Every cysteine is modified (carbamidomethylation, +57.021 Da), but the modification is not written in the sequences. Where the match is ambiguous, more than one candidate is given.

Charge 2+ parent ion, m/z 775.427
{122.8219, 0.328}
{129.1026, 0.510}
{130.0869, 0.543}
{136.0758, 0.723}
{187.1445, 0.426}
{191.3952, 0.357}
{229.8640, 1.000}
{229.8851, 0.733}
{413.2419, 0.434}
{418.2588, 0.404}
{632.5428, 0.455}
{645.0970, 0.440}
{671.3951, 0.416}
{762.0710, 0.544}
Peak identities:
y6: 671.3951
Peptide: KTTHLPNSNLPATR [tentative, 60%]
Precursor neutral mass: 1548.839 Da

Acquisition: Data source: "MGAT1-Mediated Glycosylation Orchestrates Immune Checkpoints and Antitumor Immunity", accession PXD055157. Derived from Homo sapiens. Sample details: strain: MDA-MB-468; material: cell lysate; extract: anti-Flag immunopurification, on-bead digest. Proteins were digested with trypsin. The instrument in this experiment was Q Exactive Plus; ions were fragmented by HCD.